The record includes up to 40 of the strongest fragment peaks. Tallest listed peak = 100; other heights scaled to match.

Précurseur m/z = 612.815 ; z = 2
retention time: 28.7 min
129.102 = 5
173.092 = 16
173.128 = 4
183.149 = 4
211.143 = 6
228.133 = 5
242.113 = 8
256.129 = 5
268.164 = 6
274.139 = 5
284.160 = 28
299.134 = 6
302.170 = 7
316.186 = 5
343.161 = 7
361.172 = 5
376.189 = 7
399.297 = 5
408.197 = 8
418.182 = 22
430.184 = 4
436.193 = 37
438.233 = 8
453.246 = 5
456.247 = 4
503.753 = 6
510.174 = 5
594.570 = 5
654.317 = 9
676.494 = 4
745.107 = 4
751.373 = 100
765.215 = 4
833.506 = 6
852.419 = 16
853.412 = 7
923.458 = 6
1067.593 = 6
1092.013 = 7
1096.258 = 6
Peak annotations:
m/z 316.186: y3
m/z 453.246: y4
m/z 654.317: y7
m/z 751.373: y8
m/z 376.189: y8++
m/z 852.419: y9
m/z 923.458: y10
m/z 302.170: b3
m/z 503.753: b11++
m/z 284.160: b3-H2O
m/z 456.247: b5-H2O
m/z 173.128: a2
m/z 173.092: TA internal
m/z 183.149: PL-CO internal
m/z 211.143: PL internal
m/z 256.129: TPG internal
m/z 274.139: TAT internal
m/z 299.134: PGGS internal
m/z 361.172: STAT internal
m/z 436.193: PGGSH internal
Peptide candidates:
1. LSTATPGGSHPLS 0.99
Mods: none
Molecular formula: C52H85N15O19
Theoretical neutral mass: 1223.6146 Da
Bonds covered: 7 of 12
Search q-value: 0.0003
Source protein: Hydrogenase expression protein HupH (THSYN_28115, A0A2K8UFU7)
Residues: 133-145
Organism: Candidatus Thiodictyon
Observed mass: 1223.615 Da
Order not shown by the fragments: L1-T3, G7-S9, L12-S13

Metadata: The biological source of the sample is Candidatus Thiodictyon syntrophicum str. Cad16. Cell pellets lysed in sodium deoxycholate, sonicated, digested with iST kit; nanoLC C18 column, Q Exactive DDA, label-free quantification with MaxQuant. Recorded for this sample: strain: Cad16T; genome: GCA_002813775.1; material: cells from in situ dialysis bag culture; medium: autotrophic Pfennig's medium II; setting: Lake Cadagno chemocline, in situ. The peptides come from proteins digested with trypsin. Fragmentation: HCD; instrument: Q Exactive.